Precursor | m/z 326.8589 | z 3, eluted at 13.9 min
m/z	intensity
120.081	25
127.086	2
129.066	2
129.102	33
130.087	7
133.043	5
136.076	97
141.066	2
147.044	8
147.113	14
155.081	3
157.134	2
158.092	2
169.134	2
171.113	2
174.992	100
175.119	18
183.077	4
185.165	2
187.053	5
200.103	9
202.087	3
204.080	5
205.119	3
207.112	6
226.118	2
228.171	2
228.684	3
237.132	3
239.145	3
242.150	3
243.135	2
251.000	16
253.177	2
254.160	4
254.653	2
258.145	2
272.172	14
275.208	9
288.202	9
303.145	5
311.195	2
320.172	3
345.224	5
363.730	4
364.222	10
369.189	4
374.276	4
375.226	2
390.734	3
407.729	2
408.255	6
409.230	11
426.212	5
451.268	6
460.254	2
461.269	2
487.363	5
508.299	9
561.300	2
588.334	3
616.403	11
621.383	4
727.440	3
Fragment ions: y1 +K at 147.113, y2 +K at 275.208, y3 +V at 374.276, y4 +L at 487.363, y5 +E at 616.403, y7^2 +AQ at 408.255, y1-H2O at 129.102, y1-NH3 at 130.087, y6-NH3 at 727.440, y6-H2O^2 at 363.730, y6-NH3^2 at 364.222, b7-H2O^2 at 407.729, a2 at 207.112, immonium Y at 136.076
Possible sequences:
#1 YAQELVKK (99%)
Monoisotopic mass: 977.5546 Da; Precursor error: +0.3 ppm; Bond coverage: 6 of 7; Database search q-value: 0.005

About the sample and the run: Enzyme used for proteolysis: trypsin. Mass spectrometer Q Exactive HF, fragmentation HCD.